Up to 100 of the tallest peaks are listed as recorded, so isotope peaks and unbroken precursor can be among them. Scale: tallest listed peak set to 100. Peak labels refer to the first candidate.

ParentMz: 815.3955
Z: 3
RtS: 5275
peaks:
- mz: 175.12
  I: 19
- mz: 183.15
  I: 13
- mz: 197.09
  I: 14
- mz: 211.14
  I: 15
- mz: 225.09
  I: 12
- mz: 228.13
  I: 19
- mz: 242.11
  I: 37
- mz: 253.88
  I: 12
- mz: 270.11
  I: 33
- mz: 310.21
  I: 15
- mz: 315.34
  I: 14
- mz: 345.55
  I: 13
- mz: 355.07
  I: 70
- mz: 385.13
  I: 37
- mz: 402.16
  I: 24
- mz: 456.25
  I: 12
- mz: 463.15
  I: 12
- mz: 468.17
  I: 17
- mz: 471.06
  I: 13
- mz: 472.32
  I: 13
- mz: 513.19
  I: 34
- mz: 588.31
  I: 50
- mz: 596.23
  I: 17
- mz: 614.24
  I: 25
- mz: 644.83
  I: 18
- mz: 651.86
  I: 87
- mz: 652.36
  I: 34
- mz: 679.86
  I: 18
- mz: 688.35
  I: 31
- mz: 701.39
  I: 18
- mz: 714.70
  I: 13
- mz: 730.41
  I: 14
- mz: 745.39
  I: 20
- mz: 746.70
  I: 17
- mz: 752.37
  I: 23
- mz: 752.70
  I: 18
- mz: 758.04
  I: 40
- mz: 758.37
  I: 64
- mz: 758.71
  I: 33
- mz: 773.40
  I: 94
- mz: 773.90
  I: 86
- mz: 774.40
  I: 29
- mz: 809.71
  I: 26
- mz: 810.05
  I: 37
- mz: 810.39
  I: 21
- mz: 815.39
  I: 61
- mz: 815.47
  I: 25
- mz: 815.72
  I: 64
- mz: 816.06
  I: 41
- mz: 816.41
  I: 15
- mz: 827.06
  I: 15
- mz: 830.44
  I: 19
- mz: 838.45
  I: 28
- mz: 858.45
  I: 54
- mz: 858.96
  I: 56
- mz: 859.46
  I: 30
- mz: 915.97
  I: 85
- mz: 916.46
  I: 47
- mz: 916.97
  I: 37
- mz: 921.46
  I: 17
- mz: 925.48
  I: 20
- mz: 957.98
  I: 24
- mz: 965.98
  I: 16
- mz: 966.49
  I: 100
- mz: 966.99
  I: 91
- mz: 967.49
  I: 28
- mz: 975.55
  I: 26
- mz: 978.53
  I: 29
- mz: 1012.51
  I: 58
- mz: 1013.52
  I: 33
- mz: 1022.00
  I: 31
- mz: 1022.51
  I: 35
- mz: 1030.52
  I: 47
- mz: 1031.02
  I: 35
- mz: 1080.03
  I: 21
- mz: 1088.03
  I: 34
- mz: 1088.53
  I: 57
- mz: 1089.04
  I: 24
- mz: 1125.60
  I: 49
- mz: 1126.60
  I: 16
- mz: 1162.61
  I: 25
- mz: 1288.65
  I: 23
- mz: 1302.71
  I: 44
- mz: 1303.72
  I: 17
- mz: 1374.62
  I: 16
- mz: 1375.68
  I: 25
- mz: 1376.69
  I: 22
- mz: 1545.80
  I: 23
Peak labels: y1 +R 175.12, y5 588.31, y6 +I 701.39, y7 +H 838.45, y8 +S 925.48, y9 +S 1012.51, y10 +L 1125.60, y11 +Y 1288.65, y11++ 644.83, y12 +S 1375.68, y12++ 688.35, y14 +GL 1545.80, y14++ 773.40, y16++ +GL 858.45, y17++ +D 915.97, y18++ +T 966.49, y19++ +Q 1030.52, y20++ +D 1088.03, y21+++ +P 758.04, b2 +(+57.02)-DP 270.11, b3 +D 385.13, b4 +Q 513.19, b5 +T 614.24, y18-NH3++ 957.98, y19-NH3++ 1022.00, b5-H2O 596.23, a2 242.11, p-NH3+++ 809.71, p+++ 815.39, internal GLG 228.13, internal QTDG 402.16, y21+++ M+1 758.37, y21+++ M+2 758.71, y14++ M+1 773.90, y14++ M+2 774.40, p-NH3+++ M+1 810.05, p-NH3+++ M+2 810.39, p+++ M+1 815.72, p+++ M+2 816.06, y16++ M+1 858.96, y16++ M+2 859.46, y17++ M+1 916.46, y17++ M+2 916.97, y18++ M+1 966.99, y18++ M+2 967.49, y9 M+1 1013.52, y19-NH3++ M+1 1022.51, y19++ M+1 1031.02, y20++ M+1 1088.53, y20++ M+2 1089.04, y10 M+1 1126.60, y12 M+1 1376.69
Likeliest peptide: (+57.02)-DPDQTDGLGLSYLSSHIANVER
Certainty: 0.55
Alternatives: D(+57.02)PDQTDGLGLSYLSSHIANVER (0.15)
Localization is not certain.
Observed mass: 2443.165 Da

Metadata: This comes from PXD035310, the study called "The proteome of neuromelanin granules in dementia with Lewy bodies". Sample organism: Homo sapiens. Exploratory study of the proteome of neuromelanin granules and the surrounding substantia nigra tissue, isolated by laser microdissection from post-mortem brains of dementia with Lewy bodies cases and healthy controls. Global label-free data-dependent proteomics was validated by targeted parallel reaction monitoring. Proteins were subjected to digestion with trypsin. The mass spectrometer used was Orbitrap Fusion Lumos, with HCD as the fragmentation method.